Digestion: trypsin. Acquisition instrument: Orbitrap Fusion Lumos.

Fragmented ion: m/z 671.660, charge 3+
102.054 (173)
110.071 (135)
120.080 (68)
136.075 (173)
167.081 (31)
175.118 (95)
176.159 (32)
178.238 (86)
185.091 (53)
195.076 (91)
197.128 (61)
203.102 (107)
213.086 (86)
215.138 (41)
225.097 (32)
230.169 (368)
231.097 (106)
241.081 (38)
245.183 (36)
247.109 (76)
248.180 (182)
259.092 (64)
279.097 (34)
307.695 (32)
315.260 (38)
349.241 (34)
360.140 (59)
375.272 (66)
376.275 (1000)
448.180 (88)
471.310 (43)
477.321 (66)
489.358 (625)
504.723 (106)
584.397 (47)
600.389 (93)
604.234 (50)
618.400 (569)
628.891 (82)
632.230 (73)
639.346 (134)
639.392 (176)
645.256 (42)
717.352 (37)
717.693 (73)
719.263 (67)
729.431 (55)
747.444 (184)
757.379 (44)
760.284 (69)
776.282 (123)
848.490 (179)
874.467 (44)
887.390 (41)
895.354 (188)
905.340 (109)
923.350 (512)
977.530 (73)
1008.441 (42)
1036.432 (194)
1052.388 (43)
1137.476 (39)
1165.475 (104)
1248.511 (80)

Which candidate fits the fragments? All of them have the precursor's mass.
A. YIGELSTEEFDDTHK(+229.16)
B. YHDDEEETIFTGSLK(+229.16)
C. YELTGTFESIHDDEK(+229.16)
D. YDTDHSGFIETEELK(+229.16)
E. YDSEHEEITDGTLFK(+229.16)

Best fit: D
Matched fragment ions of the b and y series: 2 for A, 3 for B, 1 for C, 14 for D and 3 for E.

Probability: 0.99
Peaks accounted for: 376.275 -> y1+, 489.358 -> y2+, 245.183 -> y2++, 618.400 -> y3+, 747.444 -> y4+, 848.490 -> y5+, 977.530 -> y6+, 279.097 -> b2+, 632.230 -> b5+, 719.263 -> b6+, 776.282 -> b7+, 923.350 -> b8+, 1036.432 -> b9+, 1165.475 -> b10+, 600.389 -> y3-H2O+, 729.431 -> y4-H2O+, 639.346 -> y9-NH3++, 905.340 -> b8-H2O+, 1248.511 -> b11-H2O+, 604.234 -> a5+, 895.354 -> a8+, 1008.441 -> a9+, 1137.476 -> a10+, 203.102 -> ET-CO internal, 213.086 -> ET-H2O internal, 225.097 -> HS internal, 231.097 -> ET internal, 241.081 -> EE-H2O internal, 259.092 -> EE internal, 360.140 -> ETE internal, 102.054 -> immonium E, 110.071 -> immonium H, 120.080 -> immonium F, 136.075 -> immonium Y, 230.169 -> whole tag